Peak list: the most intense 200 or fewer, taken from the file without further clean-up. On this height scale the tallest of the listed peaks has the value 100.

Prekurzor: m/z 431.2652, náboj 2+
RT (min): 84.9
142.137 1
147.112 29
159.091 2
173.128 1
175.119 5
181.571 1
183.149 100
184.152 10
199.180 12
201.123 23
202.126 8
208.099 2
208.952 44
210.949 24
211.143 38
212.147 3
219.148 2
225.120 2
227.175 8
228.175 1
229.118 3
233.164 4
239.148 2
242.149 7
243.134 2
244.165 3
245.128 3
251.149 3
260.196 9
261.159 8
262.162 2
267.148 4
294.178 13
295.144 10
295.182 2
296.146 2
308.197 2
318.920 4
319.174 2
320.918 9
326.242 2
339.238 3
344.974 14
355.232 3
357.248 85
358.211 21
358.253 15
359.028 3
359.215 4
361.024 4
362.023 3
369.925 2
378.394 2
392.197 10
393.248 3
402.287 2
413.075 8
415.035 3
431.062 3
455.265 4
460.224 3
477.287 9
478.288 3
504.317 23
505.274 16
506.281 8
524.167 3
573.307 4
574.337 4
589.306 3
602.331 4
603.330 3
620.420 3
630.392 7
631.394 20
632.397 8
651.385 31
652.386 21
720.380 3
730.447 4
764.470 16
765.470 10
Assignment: PIFFPIK
Match confidence: confident, 99%
Modified residues: none; Formula: C46H68N8O8; Explained intensity: 63%; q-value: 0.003; Protein match: Protein arginine N-methyltransferase 5 (Prmt5, A6KGU5); Protein positions: 581-587; Species: Rattus norvegicus; Measured neutral mass: 860.516 Da; Order not fixed by the main ion series: none
Peak assignments: y1 147.112; y2 260.196; y3 357.248; y4 504.317; y5 651.385; y6 764.470; b2 211.143; b3 358.211; b4 505.274; b5 602.331; y3-H2O 339.238; a2 183.149; a4 477.287; a5 574.337; int. IF-CO 233.164; int. FP 245.128; int. IF 261.159; int. FF-CO 267.148; int. FF 295.144; int. FFP 392.197; a2 isotope 184.152; b2 isotope 212.147; int. IF isotope 262.162; int. FF isotope 296.146; y3 isotope 358.253; b3 isotope 359.215; a4 isotope 478.288; b4 isotope 506.281; b5 isotope 603.330; y5 isotope 652.386; y6 isotope 765.470

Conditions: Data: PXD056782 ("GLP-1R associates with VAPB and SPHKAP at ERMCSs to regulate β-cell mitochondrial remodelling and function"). Sample: Rattus norvegicus. Conditions of this sample: material: beta cell line (insulinoma cells); extract: anti-FLAG co-immunoprecipitate, on-bead tryptic digest. The proteins were cleaved with trypsin. The instrument in this experiment was Q Exactive; ions were fragmented by HCD.